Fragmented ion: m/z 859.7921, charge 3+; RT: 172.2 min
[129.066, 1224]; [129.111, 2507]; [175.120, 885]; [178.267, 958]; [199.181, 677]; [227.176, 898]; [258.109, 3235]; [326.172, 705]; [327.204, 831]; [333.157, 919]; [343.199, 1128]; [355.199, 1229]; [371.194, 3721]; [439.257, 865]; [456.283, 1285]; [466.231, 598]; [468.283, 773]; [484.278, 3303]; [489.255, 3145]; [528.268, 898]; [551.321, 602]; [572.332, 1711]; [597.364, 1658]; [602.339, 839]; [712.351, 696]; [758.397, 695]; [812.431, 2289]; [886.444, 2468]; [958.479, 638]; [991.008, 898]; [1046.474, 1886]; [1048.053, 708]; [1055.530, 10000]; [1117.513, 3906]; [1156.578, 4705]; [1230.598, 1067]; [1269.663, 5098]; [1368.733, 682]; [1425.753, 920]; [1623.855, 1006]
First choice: GAEILILDEPTGVLTPAEADHLFR
Reliability: confident, 99%
Also possible: n/a
Formula: C116H185N29O37
Theoretical neutral mass: 2576.3486 Da
Mass error: +2.3 ppm
From protein: Probable sugar ABC transporter, ATP-binding protein (RHE_CH00188, Q2KDS4)
Location: 160-183
Neutral mass: 2576.354 Da
Residues the ladder does not order: G1-A2, L7-E9, P10-T11, A17-E18, A19-D20, H21-F23
Labelled peaks:
m/z 1055.530: y9
m/z 1269.663: y11
m/z 1156.578: y10
m/z 371.194: b4
m/z 484.278: b5
m/z 258.109: b3
m/z 812.431: y15^2
m/z 572.332: y4
m/z 597.364: b6
m/z 456.283: a5
m/z 355.199: int(PTGV)
m/z 129.066: b2
m/z 343.199: a4
m/z 1623.855: y15
m/z 1425.753: y13
m/z 227.176: int(IL)
m/z 528.268: y9^2
m/z 991.008: y18^2
m/z 175.120: y1
m/z 468.283: int(PTGVL)
m/z 758.397: y6
m/z 1368.733: y12
m/z 199.181: int(IL-CO)
m/z 958.479: y8

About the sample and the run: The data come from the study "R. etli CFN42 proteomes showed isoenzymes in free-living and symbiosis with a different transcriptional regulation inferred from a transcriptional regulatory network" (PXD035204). The analysed material came from Rhizobium etli CFN 42. Sample details: strain: CFN42; material: free-living cells; setting: free-living culture; time: 6 h growth; medium: minimal medium with ammonium chloride and succinate. Digestion enzyme: trypsin. Fragment spectra were generated by HCD and measured on LTQ.